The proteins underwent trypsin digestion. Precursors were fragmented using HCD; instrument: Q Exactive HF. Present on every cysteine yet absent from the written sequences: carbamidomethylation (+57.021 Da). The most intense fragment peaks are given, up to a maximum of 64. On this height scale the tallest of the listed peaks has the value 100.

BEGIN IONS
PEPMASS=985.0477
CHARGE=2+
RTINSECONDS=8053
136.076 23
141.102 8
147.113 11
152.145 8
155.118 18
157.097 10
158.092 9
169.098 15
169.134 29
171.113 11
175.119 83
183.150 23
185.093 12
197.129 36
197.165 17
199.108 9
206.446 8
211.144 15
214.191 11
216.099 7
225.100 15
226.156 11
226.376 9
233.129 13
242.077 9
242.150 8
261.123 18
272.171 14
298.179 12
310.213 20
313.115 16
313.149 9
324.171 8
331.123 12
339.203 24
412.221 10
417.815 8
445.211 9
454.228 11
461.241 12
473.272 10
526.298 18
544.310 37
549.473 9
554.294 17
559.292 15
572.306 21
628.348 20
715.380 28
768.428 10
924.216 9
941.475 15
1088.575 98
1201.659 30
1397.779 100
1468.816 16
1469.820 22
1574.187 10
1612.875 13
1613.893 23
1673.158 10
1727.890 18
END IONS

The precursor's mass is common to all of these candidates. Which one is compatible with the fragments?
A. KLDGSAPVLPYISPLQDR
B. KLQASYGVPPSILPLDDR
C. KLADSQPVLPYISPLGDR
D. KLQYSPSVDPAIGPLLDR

Answer: A, KLDGSAPVLPYISPLQDR.

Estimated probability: 99%
Assignments:
m/z 175.119: y1
m/z 628.348: y5
m/z 715.380: y6
m/z 1088.575: y9
m/z 1201.659: y10
m/z 1397.779: y12
m/z 1468.816: y13
m/z 1612.875: y15
m/z 1727.890: y16
m/z 572.306: b6
m/z 768.428: b8
m/z 158.092: y1-NH3
m/z 339.203: b3-H2O
m/z 554.294: b6-H2O
m/z 214.191: a2
m/z 544.310: a6
m/z 141.102: internal AP-CO
m/z 157.097: internal SP-CO
m/z 169.098: internal AP
m/z 169.134: internal PV-CO
m/z 183.150: internal LP-CO
m/z 185.093: internal SP
m/z 197.129: internal PV
m/z 211.144: internal LP
m/z 216.099: internal GSA
m/z 233.129: internal PY-CO
m/z 242.150: internal LQ
m/z 261.123: internal PY
m/z 298.179: internal ISP
m/z 310.213: internal PVL
m/z 313.149: internal GSAP
m/z 331.123: internal DGSA
m/z 454.228: internal PLQD
m/z 461.241: internal PYIS
m/z 136.076: Y immonium
m/z 1469.820: y13 iso1